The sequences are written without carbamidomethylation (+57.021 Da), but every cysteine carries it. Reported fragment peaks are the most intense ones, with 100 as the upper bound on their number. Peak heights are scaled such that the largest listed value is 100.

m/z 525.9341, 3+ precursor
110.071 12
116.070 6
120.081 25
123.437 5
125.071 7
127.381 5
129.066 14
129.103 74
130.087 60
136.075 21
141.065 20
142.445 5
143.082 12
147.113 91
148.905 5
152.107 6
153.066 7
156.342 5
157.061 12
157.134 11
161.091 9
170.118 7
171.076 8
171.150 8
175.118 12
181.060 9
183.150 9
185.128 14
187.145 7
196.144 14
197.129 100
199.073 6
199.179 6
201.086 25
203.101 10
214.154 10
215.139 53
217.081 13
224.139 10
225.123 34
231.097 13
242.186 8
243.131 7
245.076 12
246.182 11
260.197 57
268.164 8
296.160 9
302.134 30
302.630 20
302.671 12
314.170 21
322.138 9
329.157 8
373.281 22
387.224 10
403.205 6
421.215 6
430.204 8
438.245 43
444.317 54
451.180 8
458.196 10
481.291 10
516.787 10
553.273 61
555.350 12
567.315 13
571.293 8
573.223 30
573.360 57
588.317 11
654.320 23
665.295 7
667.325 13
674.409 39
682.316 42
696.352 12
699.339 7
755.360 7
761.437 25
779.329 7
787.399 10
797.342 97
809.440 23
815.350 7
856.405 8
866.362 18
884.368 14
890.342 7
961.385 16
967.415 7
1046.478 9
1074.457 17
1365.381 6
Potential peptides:
1. ELGRDEDSTEALLK | 0.99
Modified residues: none
Precursor mass error: +1.1 ppm
Explained intensity: 59%
Bond coverage: 8 of 13
Protein's organism: Echinococcus multilocularis
Measured neutral mass: 1574.780 Da
Ion assignments:
b7-18	797.34
y1	147.11
y1-18	129.10
b5-18	553.27
y1-17	130.09
y5	573.36
y2	260.20
y4	444.32
a2	215.14
b4-18	438.25
b6-18	682.32
y6	674.41
b2-18	225.12
int TEA	302.13
int EA	201.09
y7	761.44
y3	373.28
int EAL	314.17
int AL	185.13
b8-18	884.37
int DE-28	217.08
y12^2	667.33
int TE	231.10
int DE	245.08
y5-18	555.35
int AL-28	157.13
int TE-28	203.10
int GRDE	458.20
int EAL-18	296.16
int GRD	329.16
y2-18	242.19
y3^2	187.15
b2	243.13
b7	815.35

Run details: Source species: Echinococcus multilocularis. Proteolysis: trypsin. For these spectra the fragmentation method was HCD.